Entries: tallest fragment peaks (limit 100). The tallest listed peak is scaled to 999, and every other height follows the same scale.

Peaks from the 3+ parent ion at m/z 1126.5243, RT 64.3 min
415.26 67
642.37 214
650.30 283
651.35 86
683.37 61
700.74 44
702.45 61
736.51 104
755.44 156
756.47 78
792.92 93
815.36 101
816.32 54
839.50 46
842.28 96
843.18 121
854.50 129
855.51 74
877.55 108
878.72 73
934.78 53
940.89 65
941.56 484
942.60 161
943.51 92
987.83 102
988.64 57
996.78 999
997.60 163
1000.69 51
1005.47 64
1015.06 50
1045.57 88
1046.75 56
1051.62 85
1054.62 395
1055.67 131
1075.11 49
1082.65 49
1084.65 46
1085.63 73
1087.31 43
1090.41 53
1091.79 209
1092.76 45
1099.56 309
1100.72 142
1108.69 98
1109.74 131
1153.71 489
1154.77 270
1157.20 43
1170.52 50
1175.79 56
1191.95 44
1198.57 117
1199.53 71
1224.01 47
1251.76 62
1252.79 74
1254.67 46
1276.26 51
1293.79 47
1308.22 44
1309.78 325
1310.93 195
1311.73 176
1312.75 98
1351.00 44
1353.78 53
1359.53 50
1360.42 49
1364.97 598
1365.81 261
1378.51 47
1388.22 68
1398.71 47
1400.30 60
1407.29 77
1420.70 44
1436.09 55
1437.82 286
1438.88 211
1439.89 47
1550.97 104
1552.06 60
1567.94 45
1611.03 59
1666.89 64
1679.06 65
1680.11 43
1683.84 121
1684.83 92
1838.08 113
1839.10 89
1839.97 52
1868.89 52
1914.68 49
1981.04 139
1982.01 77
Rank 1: QPNC[Carbamidomethyl]DDPE[Methyl]TEEAALVAIDYINQNLPWGYK (very low, 15%); alternatively QPNC[Carbamidomethyl]DDPETEE[Methyl]AALVAIDYINQNLPWGYK (very low, 5%); alternatively QPNC[Carbamidomethyl]DDPETE[Methyl]EAALVAIDYINQNLPWGYK (very low, 5%); alternatively QPNC[Carbamidomethyl]D[Methyl]DPETEEAALVAIDYINQNLPWGYK (very low, 5%)
What each peak is for the first candidate: 650.30 [y5]; 651.35 [y5 iso1]; 736.51 [b13(2+)]; 792.92 [b14(2+)]; 842.28 [b15(2+)]; 877.55 [y7]; 878.72 [y7 iso1]; 1005.47 [y8]; 1153.71 [y20(2+)]; 1276.26 [y22(2+)]; 1308.22 [b23(2+)]; 1364.97 [b24(2+)]; 1683.84 [b15]; 1684.83 [b15 iso1]

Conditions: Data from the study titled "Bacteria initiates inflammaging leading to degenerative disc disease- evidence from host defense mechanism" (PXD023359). Taxon: Homo sapiens. The sample: clinical group: herniated disc. Enzyme used for proteolysis: trypsin. Fragmentation was carried out by CID, with LTQ Orbitrap Velos as the instrument. Fragments were measured at unit resolution, so match them within 0.5 m/z.